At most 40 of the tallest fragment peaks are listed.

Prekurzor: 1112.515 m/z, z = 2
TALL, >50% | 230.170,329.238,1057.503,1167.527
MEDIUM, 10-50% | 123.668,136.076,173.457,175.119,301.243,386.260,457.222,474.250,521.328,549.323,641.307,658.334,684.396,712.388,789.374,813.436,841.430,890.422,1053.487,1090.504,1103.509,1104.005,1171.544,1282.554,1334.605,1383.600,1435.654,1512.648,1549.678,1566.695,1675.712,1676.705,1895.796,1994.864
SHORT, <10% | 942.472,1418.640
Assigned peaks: 136.076 -> immonium Y, 175.119 -> y1, 230.170 -> intact tag, 301.243 -> a1, 329.238 -> b1, 386.260 -> b2, 457.222 -> y4-NH3, 474.250 -> y4, 521.328 -> a3, 549.323 -> b3, 641.307 -> y6-NH3, 658.334 -> y6, 684.396 -> a4, 712.388 -> b4, 789.374 -> y7, 813.436 -> a5, 841.430 -> b5, 890.422 -> y8, 942.472 -> b6, 1053.487 -> y9, 1057.503 -> b7, 1103.509 -> precursor-H2O++, 1104.005 -> precursor-NH3++, 1167.527 -> y10, 1171.544 -> b8, 1282.554 -> y11, 1334.605 -> b9, 1383.600 -> y12, 1418.640 -> b10-NH3, 1435.654 -> b10, 1512.648 -> y13, 1549.678 -> b11-NH3, 1566.695 -> b11, 1675.712 -> y14, 1676.705 -> y14 isotope, 1895.796 -> y16
Plausible peptides:
- (tmt)-VGYYETDNYTMPSPAMR (prob. 99%)
Modifications: a TMT 6/10/11-plex tag on the N-terminus
Cleavages seen: 13 of 16
Protein: Fatty-acid amide hydrolase 1 (FAAH, O00519)
Position in protein: 327-343
Species: Homo sapiens
Order not shown by the fragments: P12-S13, P14-M16

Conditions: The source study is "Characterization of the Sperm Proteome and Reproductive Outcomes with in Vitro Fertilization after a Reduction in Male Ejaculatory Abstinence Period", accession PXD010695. Species sampled: Homo sapiens. Sample conditions: material: sperm from semen; clinical group: normal. Peptides were generated by digestion with trypsin. Measured on Orbitrap Fusion (HCD).